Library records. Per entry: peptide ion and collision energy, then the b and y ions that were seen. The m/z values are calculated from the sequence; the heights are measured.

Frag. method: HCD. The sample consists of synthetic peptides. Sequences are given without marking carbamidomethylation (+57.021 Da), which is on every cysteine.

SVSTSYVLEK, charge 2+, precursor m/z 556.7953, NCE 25
#1 [147.113,20] [y1]
#2 [187.108,430] [b2]
#3 [274.140,50] [b3]
#4 [276.155,20] [y2]
#5 [389.239,40] [y3]
#6 [463.745,40] [y8²⁺]
#7 [488.308,20] [y4]
#8 [651.371,40] [y5]
#9 [738.403,120] [y6]
#10 [839.451,110] [y7]
#11 [926.483,1000] [y8]

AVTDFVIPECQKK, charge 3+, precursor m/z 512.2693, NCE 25
#1 [147.113,20] [y1]
#2 [171.113,280] [b2]
#3 [272.160,30] [b3]
#4 [395.200,190] [y6²⁺]
#5 [451.742,70] [y7²⁺]
#6 [501.276,60] [y8²⁺]
#7 [534.256,10] [b5]
#8 [563.297,30] [y4]
#9 [574.810,220] [y9²⁺]
#10 [632.324,130] [y10²⁺]
#11 [633.324,90] [b6]
#12 [682.848,1000] [y11²⁺]
#13 [692.340,30] [y5]
#14 [732.382,40] [y12²⁺]
#15 [789.392,860] [y6]
#16 [902.476,190] [y7]
#17 [1001.545,60] [y8]

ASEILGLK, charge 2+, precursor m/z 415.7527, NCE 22
#1 [147.113,70] [y1]
#2 [159.076,500] [b2]
#3 [260.197,30] [y2]
#4 [288.119,120] [b3]
#5 [317.218,280] [y3]
#6 [336.718,40] [y6²⁺]
#7 [380.234,230] [y7²⁺]
#8 [401.203,90] [b4]
#9 [430.302,290] [y4]
#10 [514.287,30] [b5]
#11 [543.386,450] [y5]
#12 [571.309,10] [b6]
#13 [672.429,1000] [y6]
#14 [759.461,480] [y7]

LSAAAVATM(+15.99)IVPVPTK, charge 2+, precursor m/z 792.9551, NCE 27
#1 [147.113,60] [y1]
#2 [201.123,40] [b2]
#3 [248.160,30] [y2]
#4 [272.160,120] [b3]
#5 [343.198,140] [b4]
#6 [345.213,1000] [y3]
#7 [414.235,240] [b5]
#8 [444.282,30] [y4]
#9 [501.289,10] [y9²⁺]
#10 [513.303,170] [b6]
#11 [541.334,930] [y5]
#12 [584.340,70] [b7]
#13 [586.341,30] [y11²⁺]
#14 [640.403,180] [y6]
#15 [657.378,30] [y13²⁺]
#16 [685.388,30] [b8]
#17 [753.487,110] [y7]
#18 [832.423,70] [b9]
#19 [900.522,120] [y8]
#20 [945.507,120] [b10]
#21 [1001.570,380] [y9]
#22 [1044.576,140] [b11]
#23 [1072.607,740] [y10]
#24 [1141.629,20] [b12]
#25 [1171.676,370] [y11]
#26 [1240.697,60] [b13]
#27 [1242.713,220] [y12]
#28 [1313.750,70] [y13]
#29 [1384.787,30] [y14]
#30 [1471.819,10] [y15]

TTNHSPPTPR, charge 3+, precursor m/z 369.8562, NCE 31
#1 [175.119,330] [y1]
#2 [203.103,80] [b2]
#3 [227.606,40] [b4²⁺]
#4 [235.640,90] [y4²⁺]
#5 [272.172,450] [y2]
#6 [284.166,190] [y5²⁺]
#7 [373.219,170] [y3]
#8 [396.212,40] [y7²⁺]
#9 [470.272,970] [y4]
#10 [541.237,120] [b5]
#11 [567.325,1000] [y5]
#12 [654.357,400] [y6]

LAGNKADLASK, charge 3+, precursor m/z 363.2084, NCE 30
#1 [147.113,480] [y1]
#2 [185.128,230] [b2]
#3 [234.145,810] [y2]
#4 [305.182,380] [y3]
#5 [366.716,260] [y7²⁺]
#6 [418.266,440] [y4]
#7 [423.738,180] [y8²⁺]
#8 [452.248,650] [y9²⁺]
#9 [487.767,910] [y10²⁺]
#10 [533.293,330] [y5]
#11 [604.330,1000] [y6]
#12 [670.352,190] [b7]
#13 [732.425,290] [y7]
#14 [846.468,70] [y8]

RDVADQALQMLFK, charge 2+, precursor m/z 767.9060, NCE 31
#1 [147.113,470] [y1]
#2 [272.135,100] [b2]
#3 [294.181,1000] [y2]
#4 [343.167,20] [b6²⁺]
#5 [371.204,30] [b3]
#6 [378.685,250] [b7²⁺]
#7 [407.265,270] [y3]
#8 [435.227,510] [b8²⁺]
#9 [442.241,50] [b4]
#10 [499.257,650] [b9²⁺]
#11 [538.306,240] [y4]
#12 [557.268,660] [b5]
#13 [564.777,450] [b10²⁺]
#14 [621.319,90] [b11²⁺]
#15 [666.364,100] [y5]
#16 [685.326,160] [b6]
#17 [756.363,530] [b7]
#18 [779.448,50] [y6]
#19 [850.486,60] [y7]
#20 [869.448,390] [b8]
#21 [978.544,220] [y8]
#22 [997.506,750] [b9]
#23 [1128.547,680] [b10]
#24 [1164.608,40] [y10]
#25 [1241.631,680] [b11]
#26 [1263.677,50] [y11]
#27 [1388.699,340] [b12]

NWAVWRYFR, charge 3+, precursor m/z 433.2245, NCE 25
#1 [175.119,40] [y1]
#2 [301.130,40] [b2]
#3 [321.180,20] [y4²⁺]
#4 [414.219,100] [y5²⁺]
#5 [463.753,250] [y6²⁺]
#6 [485.251,10] [y3]
#7 [499.272,1000] [y7²⁺]
#8 [592.312,190] [y8²⁺]

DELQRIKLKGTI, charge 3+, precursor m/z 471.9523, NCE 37
#1 [132.102,490] [y1]
#2 [233.150,210] [y2]
#3 [245.077,880] [b2]
#4 [290.171,30] [y3]
#5 [321.664,60] [b5²⁺]
#6 [358.161,70] [b3]
#7 [418.266,360] [y4]
#8 [464.819,150] [y8²⁺]
#9 [486.219,20] [b4]
#10 [498.795,60] [b8²⁺]
#11 [528.848,830] [y9²⁺]
#12 [531.350,220] [y5]
#13 [562.843,70] [b9²⁺]
#14 [585.390,1000] [y10²⁺]
#15 [591.354,100] [b10²⁺]
#16 [641.878,90] [b11²⁺]
#17 [642.321,170] [b5]
#18 [649.911,110] [y11²⁺]
#19 [659.445,130] [y6]
#20 [755.405,70] [b6]
#21 [883.500,100] [b7]
#22 [996.584,70] [b8]

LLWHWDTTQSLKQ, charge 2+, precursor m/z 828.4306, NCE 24
#1 [275.171,600] [y2]
#2 [550.314,400] [b4]
#3 [622.307,600] [y10²⁺]
#4 [715.347,1000] [y11²⁺]
#5 [920.468,200] [y8]
#6 [1106.548,400] [y9]
#7 [1243.607,200] [y10]
#8 [1381.690,400] [b11]

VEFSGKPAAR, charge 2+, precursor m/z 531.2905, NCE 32
#1 [175.119,140] [y1]
#2 [229.118,670] [b2]
#3 [246.156,20] [y2]
#4 [271.674,10] [y5²⁺]
#5 [300.185,20] [y6²⁺]
#6 [317.193,20] [y3]
#7 [343.701,210] [y7²⁺]
#8 [376.187,70] [b3]
#9 [414.246,870] [y4]
#10 [417.235,780] [y8²⁺]
#11 [463.219,20] [b4]
#12 [481.756,360] [y9²⁺]
#13 [542.341,90] [y5]
#14 [599.362,460] [y6]
#15 [686.394,810] [y7]
#16 [816.425,40] [b8]
#17 [833.463,1000] [y8]
#18 [962.505,130] [y9]

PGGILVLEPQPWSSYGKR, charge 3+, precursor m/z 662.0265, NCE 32
#1 [155.081,40] [b2]
#2 [175.119,40] [y1]
#3 [212.103,120] [b3]
#4 [325.187,240] [b4]
#5 [360.235,30] [y3]
#6 [438.271,240] [b5]
#7 [490.751,310] [y8²⁺]
#8 [537.340,290] [b6]
#9 [603.307,230] [y10²⁺]
#10 [610.331,70] [y5]
#11 [650.424,120] [b7]
#12 [667.828,20] [y11²⁺]
#13 [697.363,270] [y6]
#14 [724.370,30] [y12²⁺]
#15 [773.904,20] [y13²⁺]
#16 [779.466,200] [b8]
#17 [830.446,40] [y14²⁺]
#18 [883.442,120] [y7]
#19 [944.010,10] [y17²⁺]
#20 [980.495,1000] [y8]
#21 [1004.578,70] [b10]
#22 [1108.553,40] [y9]
#23 [1205.606,270] [y10]
#24 [1334.649,10] [y11]
#25 [1447.733,20] [y12]

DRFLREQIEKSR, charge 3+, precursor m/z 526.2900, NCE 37
#1 [175.119,647] [y1]
#2 [262.151,147] [y2]
#3 [272.135,176] [b2]
#4 [316.690,59] [y5²⁺]
#5 [344.698,176] [b5²⁺]
#6 [390.246,412] [y3]
#7 [409.219,176] [b6²⁺]
#8 [419.204,118] [b3]
#9 [445.241,29] [y7²⁺]
#10 [473.249,88] [b7²⁺]
#11 [519.289,735] [y4]
#12 [523.291,176] [y8²⁺]
#13 [532.288,206] [b4]
#14 [579.833,265] [y9²⁺]
#15 [594.312,235] [b9²⁺]
#16 [632.373,353] [y5]
#17 [653.367,1000] [y10²⁺]
#18 [658.359,353] [b10²⁺]
#19 [688.389,88] [b5]
#20 [701.875,235] [b11²⁺]
#21 [760.431,147] [y6]
#22 [817.432,88] [b6]
#23 [889.474,118] [y7]